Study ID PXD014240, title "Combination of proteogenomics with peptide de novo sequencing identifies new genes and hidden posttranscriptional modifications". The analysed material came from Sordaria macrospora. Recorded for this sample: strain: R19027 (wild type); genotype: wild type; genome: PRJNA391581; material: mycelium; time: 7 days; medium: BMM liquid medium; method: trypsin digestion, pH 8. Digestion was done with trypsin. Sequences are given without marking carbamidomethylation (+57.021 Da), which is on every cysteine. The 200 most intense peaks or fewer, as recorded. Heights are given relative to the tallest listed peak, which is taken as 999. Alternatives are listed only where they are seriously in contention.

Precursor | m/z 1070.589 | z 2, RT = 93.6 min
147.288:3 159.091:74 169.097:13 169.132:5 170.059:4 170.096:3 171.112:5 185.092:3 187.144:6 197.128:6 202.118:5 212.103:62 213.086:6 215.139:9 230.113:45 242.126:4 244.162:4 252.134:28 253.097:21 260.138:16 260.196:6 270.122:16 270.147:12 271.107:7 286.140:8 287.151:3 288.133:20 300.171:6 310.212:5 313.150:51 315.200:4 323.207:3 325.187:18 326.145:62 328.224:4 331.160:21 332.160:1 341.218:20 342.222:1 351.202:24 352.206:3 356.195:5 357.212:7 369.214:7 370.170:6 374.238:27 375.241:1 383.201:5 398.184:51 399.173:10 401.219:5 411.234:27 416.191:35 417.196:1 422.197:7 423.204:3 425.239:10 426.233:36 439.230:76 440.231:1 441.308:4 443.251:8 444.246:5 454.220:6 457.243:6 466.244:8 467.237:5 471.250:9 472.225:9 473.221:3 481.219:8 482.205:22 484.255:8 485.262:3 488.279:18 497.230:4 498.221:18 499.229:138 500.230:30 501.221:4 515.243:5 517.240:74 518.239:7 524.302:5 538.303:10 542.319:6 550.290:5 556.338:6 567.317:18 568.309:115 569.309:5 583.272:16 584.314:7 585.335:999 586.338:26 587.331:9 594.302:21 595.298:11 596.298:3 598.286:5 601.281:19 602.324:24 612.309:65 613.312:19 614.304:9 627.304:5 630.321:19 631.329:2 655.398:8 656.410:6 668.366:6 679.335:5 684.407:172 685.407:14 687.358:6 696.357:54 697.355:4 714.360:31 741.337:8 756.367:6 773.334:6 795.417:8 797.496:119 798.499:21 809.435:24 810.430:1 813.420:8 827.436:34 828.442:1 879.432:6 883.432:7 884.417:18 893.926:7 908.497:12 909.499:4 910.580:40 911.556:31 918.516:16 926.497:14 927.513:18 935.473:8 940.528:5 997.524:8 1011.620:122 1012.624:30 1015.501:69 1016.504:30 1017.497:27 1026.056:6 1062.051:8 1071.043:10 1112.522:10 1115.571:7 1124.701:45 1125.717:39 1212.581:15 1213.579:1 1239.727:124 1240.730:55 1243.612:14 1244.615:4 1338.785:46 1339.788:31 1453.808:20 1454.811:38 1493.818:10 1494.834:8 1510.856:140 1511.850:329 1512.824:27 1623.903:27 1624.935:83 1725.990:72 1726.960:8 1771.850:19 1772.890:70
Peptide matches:
  WTQTIGDVDITILVPNNLK [99%]
PTMs: none
Calculated monoisotopic mass: 2139.1576 Da
Intensity explained: 65%
Backbone bonds with an ion: 16 of 18
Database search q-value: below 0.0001
Protein match: Nuclear movement protein nudC (SMACR_05775, A0A8S8ZL94)
Location: 33-51
Order not fixed by the main ion series: W1-T2, L18-K19
What each peak is: immonium W (159.09) | internal VP-CO (169.13) | internal IG (171.11) | internal TI-CO (187.14) | internal VP (197.13) | internal TQ-CO (202.12) | internal PN (212.10) | internal TI (215.14) | internal TQ (230.11) | a2 (260.14) | y2 (260.20) | b2-H2O (270.12) | internal IGD (286.14) | b2 (288.13) | internal LVP (310.21) | internal TQT-H2O (313.15) | internal PNN (326.15) | internal ITI (328.22) | internal TQT (331.16) | y3-NH3 (357.21) | y3 (374.24) | y3 M+1 (375.24) | b3-H2O (398.18) | b3-NH3 (399.17) | b3 (416.19) | b3 M+1 (417.20) | internal PNNL (439.23) | internal PNNL M+1 (440.23) | internal ITIL (441.31) | internal DITI (443.25) | internal TQTI (444.25) | y4-NH3 (471.25) | y4 (488.28) | b4-H2O (499.23) | b4-H2O M+1 (500.23) | b4 (517.24) | b4 M+1 (518.24) | y5-NH3 (568.31) | y5-NH3 M+1 (569.31) | y5 (585.34) | y5 M+1 (586.34) | a5 (602.32) | b5-H2O (612.31) | b5-H2O M+1 (613.31) | b5 (630.32) | b5 M+1 (631.33) | y6 (684.41) | y6 M+1 (685.41) | y7 (797.50) | y7 M+1 (798.50) | b8-H2O (883.43) | b8-NH3 (884.42) | y8 (910.58) | y17-NH3 2+ (918.52) | y9 (1011.62) | y9 M+1 (1012.62) | precursor-NH3 2+ (1062.05) | b10-NH3 (1112.52) | y10 (1124.70) | b11-H2O (1212.58) | b11-H2O M+1 (1213.58) | y11 (1239.73) | y11 M+1 (1240.73) | y12 (1338.79) | y12 M+1 (1339.79) | y13 (1453.81) | y14-NH3 (1493.82) | y14-NH3 M+1 (1494.83) | y14 (1510.86) | y15 (1623.90)